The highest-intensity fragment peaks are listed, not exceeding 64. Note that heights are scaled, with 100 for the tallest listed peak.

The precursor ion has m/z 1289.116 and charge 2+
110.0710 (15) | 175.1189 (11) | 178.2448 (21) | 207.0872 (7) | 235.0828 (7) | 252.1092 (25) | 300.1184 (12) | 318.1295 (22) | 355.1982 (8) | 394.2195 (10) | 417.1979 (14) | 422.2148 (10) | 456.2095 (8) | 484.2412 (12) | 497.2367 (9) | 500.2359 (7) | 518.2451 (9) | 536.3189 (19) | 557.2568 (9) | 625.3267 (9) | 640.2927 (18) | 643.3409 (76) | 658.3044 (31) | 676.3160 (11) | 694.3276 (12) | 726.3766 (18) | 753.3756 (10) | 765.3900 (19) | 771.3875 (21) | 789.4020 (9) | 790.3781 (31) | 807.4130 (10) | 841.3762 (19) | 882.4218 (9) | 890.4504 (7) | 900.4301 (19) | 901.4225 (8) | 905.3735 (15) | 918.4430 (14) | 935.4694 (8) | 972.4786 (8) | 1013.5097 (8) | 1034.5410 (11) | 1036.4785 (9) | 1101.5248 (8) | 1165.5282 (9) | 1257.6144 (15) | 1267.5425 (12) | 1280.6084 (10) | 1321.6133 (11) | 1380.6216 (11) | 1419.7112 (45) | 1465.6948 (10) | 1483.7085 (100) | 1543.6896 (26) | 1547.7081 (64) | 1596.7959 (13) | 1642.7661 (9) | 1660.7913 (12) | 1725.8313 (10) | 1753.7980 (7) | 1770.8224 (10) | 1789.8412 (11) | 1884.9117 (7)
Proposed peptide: HNGITGNIQVYIEEEDNDTFIR, 99%
PTMs: none; Formula: C111H169N31O40; Intensity explained: 29%; Source protein: Chaperone protein DnaJ (dnaJ, A0A3R7XKN5); Position in protein: 250-271; Protein's organism: Prevotella intermedia
Assigned peaks:
110.0710 H immonium
175.1189 y1
235.0828 b2-NH3
252.1092 b2
394.2195 a4
422.2148 b4
536.3189 y4
676.3160 b7-H2O
694.3276 b7
765.3900 y6
789.4020 b8-H2O
790.3781 b8-NH3
807.4130 b8
918.4430 b9-NH3
935.4694 b9
1034.5410 b10
1267.5425 y10
1280.6084 prec-NH3^2
1380.6216 y11
1543.6896 y12
1642.7661 y13
1753.7980 y14-NH3
1770.8224 y14

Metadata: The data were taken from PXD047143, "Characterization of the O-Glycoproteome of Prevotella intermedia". The analysed material came from Prevotella intermedia ATCC 25611 = DSM 20706. Proteins were digested with trypsin. Spectra were recorded on Orbitrap Fusion Lumos using HCD fragmentation.